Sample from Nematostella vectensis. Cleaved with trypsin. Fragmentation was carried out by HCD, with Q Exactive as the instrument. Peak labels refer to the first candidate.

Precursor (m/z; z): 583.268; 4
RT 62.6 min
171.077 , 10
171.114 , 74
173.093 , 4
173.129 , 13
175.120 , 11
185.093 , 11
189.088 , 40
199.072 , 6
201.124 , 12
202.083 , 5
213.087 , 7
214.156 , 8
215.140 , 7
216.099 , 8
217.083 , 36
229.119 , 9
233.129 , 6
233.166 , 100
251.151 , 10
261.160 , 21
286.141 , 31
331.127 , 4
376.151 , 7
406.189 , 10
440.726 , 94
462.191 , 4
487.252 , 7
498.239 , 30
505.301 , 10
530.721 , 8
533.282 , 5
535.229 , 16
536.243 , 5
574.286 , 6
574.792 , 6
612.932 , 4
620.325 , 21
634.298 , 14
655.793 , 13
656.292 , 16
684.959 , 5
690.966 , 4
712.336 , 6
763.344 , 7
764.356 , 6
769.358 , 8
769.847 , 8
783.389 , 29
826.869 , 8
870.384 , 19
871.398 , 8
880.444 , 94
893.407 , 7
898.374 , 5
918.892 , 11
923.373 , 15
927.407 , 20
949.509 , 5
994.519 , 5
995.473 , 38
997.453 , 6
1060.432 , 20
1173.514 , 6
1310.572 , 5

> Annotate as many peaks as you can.
175.120 = y1 +R; 406.189 = y3 +AC[+57.0215]; 535.229 = y4 +E; 634.298 = y5 +V; 763.344 = y6 +E; 923.373 = y7 +C[+57.0215]; 462.191 = y7^2+; 1060.432 = y8 +H; 530.721 = y8^2+; 1173.514 = y9 +I; 1310.572 = y10 +H; 655.793 = y10^2+; 712.336 = y11^2+ +I; 769.358 = y12^2+ +N; 826.869 = y13^2+ +D; 870.384 = y14^2+ +S; 927.407 = y15^2+ +N; 261.160 = b2 +FL; 918.892 = y15-NH3^2+; 233.166 = a2; 331.127 = SEN internal; 656.292 = y10^2+ iso1

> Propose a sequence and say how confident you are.
FLSENSDNIHIHC[+57.0215]EVEAC[+57.0215]R (confidence 99%)

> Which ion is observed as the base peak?
The ion a2 accounts for m/z 233.166: the first 2 residues (FL), charge 1+, minus CO.

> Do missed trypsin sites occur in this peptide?
None were missed.

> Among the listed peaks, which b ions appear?
b2.

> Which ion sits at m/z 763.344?
That peak, m/z 763.344, is y6: the last 6 residues (EVEACR), charge 1+.